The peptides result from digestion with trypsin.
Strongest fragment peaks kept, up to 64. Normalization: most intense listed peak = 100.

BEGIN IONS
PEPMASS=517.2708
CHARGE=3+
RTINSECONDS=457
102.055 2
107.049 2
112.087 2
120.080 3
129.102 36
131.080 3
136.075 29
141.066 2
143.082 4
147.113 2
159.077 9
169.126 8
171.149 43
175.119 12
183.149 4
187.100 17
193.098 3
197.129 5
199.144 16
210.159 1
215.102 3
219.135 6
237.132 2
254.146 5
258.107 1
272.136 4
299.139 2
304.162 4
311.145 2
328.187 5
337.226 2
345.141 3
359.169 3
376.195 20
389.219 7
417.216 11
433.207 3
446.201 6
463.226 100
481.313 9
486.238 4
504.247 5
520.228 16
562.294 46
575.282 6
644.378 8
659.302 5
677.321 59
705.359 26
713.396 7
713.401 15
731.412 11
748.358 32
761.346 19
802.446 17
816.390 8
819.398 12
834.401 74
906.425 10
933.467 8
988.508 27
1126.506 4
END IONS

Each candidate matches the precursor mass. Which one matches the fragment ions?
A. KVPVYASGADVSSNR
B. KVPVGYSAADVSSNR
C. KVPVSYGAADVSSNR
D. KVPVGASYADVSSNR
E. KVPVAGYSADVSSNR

B - KVPVGYSAADVSSNR.

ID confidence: confident
Peak annotations:
112.087: imm R-NH3
131.080: internal-SA-CO
136.075: imm Y
141.066: internal-SA-H2O
143.082: internal-AA
159.077: internal-SA
175.119: y1
197.129: internal-VP
210.159: b2-H2O
215.102: internal-DV
258.107: internal-AAD
272.136: y2-NH3
345.141: internal-SAAD
359.169: y3-NH3
376.195: y3
417.216: internal-PVGY
446.201: y4-NH3
463.226: y4
481.313: b5
504.247: internal-PVGYS
562.294: y5
575.282: internal-PVGYSA
644.378: b6
677.321: y6
713.396: b7-H2O
731.412: b7
748.358: y7
802.446: b8
819.398: y8
906.425: y9
988.508: b10
1126.506: y11